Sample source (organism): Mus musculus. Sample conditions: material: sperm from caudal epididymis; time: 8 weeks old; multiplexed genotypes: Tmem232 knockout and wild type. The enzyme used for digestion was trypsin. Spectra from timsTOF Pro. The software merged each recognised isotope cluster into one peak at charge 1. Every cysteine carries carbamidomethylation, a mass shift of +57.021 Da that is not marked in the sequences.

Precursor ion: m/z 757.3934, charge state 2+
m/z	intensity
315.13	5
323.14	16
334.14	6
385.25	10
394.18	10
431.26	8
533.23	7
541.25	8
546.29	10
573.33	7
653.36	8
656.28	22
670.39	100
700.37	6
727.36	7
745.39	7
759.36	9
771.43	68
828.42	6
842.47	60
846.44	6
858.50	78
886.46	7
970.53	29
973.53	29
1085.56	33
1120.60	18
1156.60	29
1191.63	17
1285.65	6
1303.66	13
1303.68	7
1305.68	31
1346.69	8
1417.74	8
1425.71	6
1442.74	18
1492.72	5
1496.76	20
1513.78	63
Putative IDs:
1. AHNAFDPSSVLLSR | 0.90
Mods: none; Molecular formula: C66H104N20O21; Precursor mass error: +2.5 ppm; Matched intensity: 40%; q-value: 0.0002; Protein: Lysosomal Pro-X carboxypeptidase (Prcp, Q7TMR0); Protein positions: 459-472; Measured neutral mass: 1512.772 Da
Labelled peaks:
323.14,b3+
334.14,AFD internal
394.18,b4+
541.25,b5+
656.28,b6+
858.50,y8+
973.53,y9+
1120.60,y10+
1191.63,y11+
1305.68,y12+
1425.71,y13-NH3+
1442.74,y13+
1513.78,p+